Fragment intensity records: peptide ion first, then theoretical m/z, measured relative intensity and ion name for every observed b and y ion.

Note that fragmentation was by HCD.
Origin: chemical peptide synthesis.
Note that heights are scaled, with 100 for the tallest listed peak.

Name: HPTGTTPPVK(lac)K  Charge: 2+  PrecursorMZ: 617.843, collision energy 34
147.113:15% = y1
235.119:100% = b2
346.672:5% = b7²⁺
347.229:37% = y2
395.198:2% = b8²⁺
446.297:4% = y3
543.350:7% = y4
549.314:10% = y10²⁺
595.283:10% = b6
640.403:59% = y5
741.451:6% = y6
888.457:14% = b9
899.520:15% = y8
1000.567:28% = y9
1088.573:7% = b10
1097.620:19% = y10

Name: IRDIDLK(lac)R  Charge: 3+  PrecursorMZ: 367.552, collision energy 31
135.600:1% = b2²⁺
175.119:44% = y1
188.121:3% = y2²⁺
193.113:13% = b3²⁺
244.663:18% = y3²⁺
249.655:2% = b4²⁺
270.192:7% = b2
302.177:2% = y4²⁺
307.169:8% = b5²⁺
358.719:1% = y5²⁺
363.711:1% = b6²⁺
375.235:100% = y2
385.219:68% = b3
488.319:65% = y3
494.283:20% = y7²⁺
498.303:36% = b4
603.346:37% = y4
613.330:72% = b5
716.430:1% = y5
831.457:1% = y6

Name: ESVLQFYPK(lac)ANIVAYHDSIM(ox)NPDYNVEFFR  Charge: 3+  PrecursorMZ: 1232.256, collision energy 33
175.119:27% = y1
217.082:28% = b2
316.150:83% = b3
322.187:9% = y2
429.234:28% = b4
469.256:26% = y3
557.293:16% = b5
598.298:23% = y4
618.319:5% = b10²⁺
697.367:11% = y5
704.361:16% = b6
811.410:22% = y6
867.425:3% = b7
950.420:7% = y15²⁺
974.473:100% = y7
1067.470:7% = y17²⁺
1089.500:7% = y8
1117.005:9% = y18²⁺
1173.547:7% = y19²⁺
1186.553:83% = y9
1230.568:9% = y20²⁺
1266.087:8% = y21²⁺
1300.596:36% = y10
1366.145:6% = y22²⁺
1414.671:65% = y23²⁺
1447.631:15% = y11
1496.203:17% = y24²⁺
1560.715:4% = y12
1569.737:8% = y25²⁺
1647.747:13% = y13
1762.774:7% = y14
1899.833:11% = y15

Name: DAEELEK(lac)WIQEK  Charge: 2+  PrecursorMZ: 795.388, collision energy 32
147.113:73% = y1
187.071:86% = b2
276.155:29% = y2
316.114:100% = b3
404.214:47% = y3
445.157:47% = b4
452.250:4% = y6²⁺
517.298:60% = y4
537.243:1% = b8²⁺
558.241:18% = b5
637.835:20% = y9²⁺
687.283:20% = b6
703.377:40% = y5
722.336:3% = b11²⁺
887.399:16% = b7
903.493:57% = y6
1032.536:54% = y7
1073.479:8% = b8
1145.620:39% = y8
1186.563:9% = b9
1274.663:13% = y9
1474.742:4% = y11

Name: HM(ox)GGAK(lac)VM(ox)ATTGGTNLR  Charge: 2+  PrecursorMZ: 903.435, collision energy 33
175.119:70% = y1
285.102:100% = b2
288.203:13% = y2
342.123:9% = b3
402.246:12% = y3
470.182:20% = b5
560.315:9% = y5
617.337:42% = y6
670.298:22% = b6
718.384:43% = y7
769.366:24% = b7
819.432:42% = y8
890.469:63% = y9
1037.504:61% = y10
1136.573:39% = y11
1336.689:18% = y12
1521.769:64% = y15

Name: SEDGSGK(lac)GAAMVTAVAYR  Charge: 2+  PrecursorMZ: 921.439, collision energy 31
175.119:17% = y1
217.082:11% = b2
332.109:3% = b3
338.182:12% = y2
389.130:4% = b4
409.219:25% = y3
476.162:5% = b5
508.288:9% = y4
532.222:1% = b11²⁺
533.184:1% = b6
555.292:1% = y11²⁺
579.325:16% = y5
655.350:1% = y12²⁺
680.373:28% = y6
727.377:1% = y14²⁺
733.300:4% = b7
779.441:20% = y7
790.321:2% = b8
813.401:2% = y16²⁺
861.358:2% = b9
910.482:32% = y8
932.396:2% = b10
981.519:35% = y9
1052.556:20% = y10
1063.436:1% = b11
1109.577:100% = y11
1162.505:1% = b12
1263.552:1% = b13
1309.693:14% = y12
1366.715:21% = y13
1453.747:4% = y14
1510.768:1% = y15
1625.795:2% = y16

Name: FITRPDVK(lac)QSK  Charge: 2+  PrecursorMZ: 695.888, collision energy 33
147.113:36% = y1
234.145:57% = y2
261.160:15% = b2
362.203:22% = y3
362.207:22% = b3
515.288:13% = y8²⁺
515.290:13% = b8²⁺
518.309:22% = b4
562.320:15% = y4
661.388:29% = y5
730.388:78% = b6
829.457:46% = b7
873.468:25% = y7
1029.569:100% = y8
1029.573:100% = b8
1130.616:34% = y9
1157.631:72% = b9
1244.663:28% = b10

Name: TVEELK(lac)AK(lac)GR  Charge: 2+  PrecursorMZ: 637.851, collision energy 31
175.119:78% = y1
201.123:57% = b2
232.140:100% = y2
330.166:9% = b3
432.257:24% = y3
459.209:6% = b4
503.294:35% = y4
537.793:6% = y8²⁺
572.293:13% = b5
703.410:30% = y5
772.409:5% = b6
816.494:33% = y6
945.536:16% = y7
1074.579:62% = y8

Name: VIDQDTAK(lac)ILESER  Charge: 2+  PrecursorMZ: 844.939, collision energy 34
175.119:96% = y1
213.160:52% = b2
304.162:10% = y2
328.187:16% = b3
391.194:53% = y3
520.236:64% = y4
633.320:76% = y5
746.404:85% = y6
946.520:66% = y7
1017.557:66% = y8
1118.605:71% = y9
1233.632:86% = y10
1361.691:32% = y11
1476.718:100% = y12

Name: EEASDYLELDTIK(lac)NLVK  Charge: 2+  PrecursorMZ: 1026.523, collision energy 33
147.113:23% = y1
246.181:18% = y2
259.092:43% = b2
330.130:14% = b3
359.265:11% = y3
417.162:3% = b4
473.308:38% = y4
532.189:12% = b5
673.424:60% = y5
695.252:10% = b6
786.508:16% = y6
808.336:7% = b7
887.556:37% = y7
937.379:4% = b8
1002.583:63% = y8
1115.667:69% = y9
1244.710:100% = y10
1357.794:52% = y11
1520.857:22% = y12
1635.884:11% = y13
1722.916:6% = y14
1793.953:5% = y15

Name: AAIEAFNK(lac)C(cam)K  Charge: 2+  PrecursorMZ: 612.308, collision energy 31
143.081:100% = b2
147.113:68% = y1
256.166:90% = b3
384.689:2% = y5²⁺
385.208:62% = b4
456.245:16% = b5
507.260:2% = y3
539.255:27% = b9²⁺
576.790:10% = y9²⁺
1077.503:3% = b9
1081.535:4% = y8

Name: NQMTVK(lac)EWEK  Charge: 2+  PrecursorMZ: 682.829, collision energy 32
147.113:18% = y1
243.109:100% = b2
276.155:10% = y2
374.149:22% = b3
396.200:2% = y5²⁺
445.735:3% = y6²⁺
462.235:29% = y3
475.197:3% = b4
496.258:2% = y7²⁺
561.779:1% = y8²⁺
574.265:2% = b5
591.277:27% = y4
774.381:2% = b6
791.393:57% = y5
890.462:25% = y6
903.424:1% = b7
991.509:65% = y7
1122.550:56% = y8
1218.546:1% = b9
1250.609:1% = y9

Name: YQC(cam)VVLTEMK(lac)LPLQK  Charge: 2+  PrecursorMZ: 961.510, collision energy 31
147.113:46% = y1
275.171:10% = y2
292.129:32% = b2
388.255:14% = y3
485.308:100% = y4
598.392:23% = y5
650.297:3% = b5
798.508:6% = y6
1159.639:19% = y9
1272.723:30% = y10
1470.860:6% = y12